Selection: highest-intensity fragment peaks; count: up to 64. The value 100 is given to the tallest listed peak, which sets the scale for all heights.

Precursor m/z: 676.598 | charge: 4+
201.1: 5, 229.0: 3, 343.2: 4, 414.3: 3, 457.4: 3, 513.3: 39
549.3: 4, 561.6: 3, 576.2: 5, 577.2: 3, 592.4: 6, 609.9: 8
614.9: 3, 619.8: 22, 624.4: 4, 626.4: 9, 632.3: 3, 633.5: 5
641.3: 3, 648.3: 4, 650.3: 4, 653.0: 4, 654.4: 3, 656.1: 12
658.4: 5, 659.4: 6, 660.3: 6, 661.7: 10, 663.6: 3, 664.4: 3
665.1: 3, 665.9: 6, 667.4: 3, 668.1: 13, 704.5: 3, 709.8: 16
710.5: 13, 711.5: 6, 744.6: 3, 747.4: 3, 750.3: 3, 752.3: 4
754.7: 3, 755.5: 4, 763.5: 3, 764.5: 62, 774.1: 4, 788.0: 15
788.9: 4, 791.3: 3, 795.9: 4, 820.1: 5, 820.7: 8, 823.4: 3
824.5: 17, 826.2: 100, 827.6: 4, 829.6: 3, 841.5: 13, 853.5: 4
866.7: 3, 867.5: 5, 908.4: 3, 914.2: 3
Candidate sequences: no reliable match
Observed mass: 2702.363 Da

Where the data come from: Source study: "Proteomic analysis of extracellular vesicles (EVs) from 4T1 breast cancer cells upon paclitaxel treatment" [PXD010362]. This sample is of Mus musculus origin. Mass spectrometer used: LTQ Orbitrap Elite. Fragment m/z values are accurate only to about 0.5.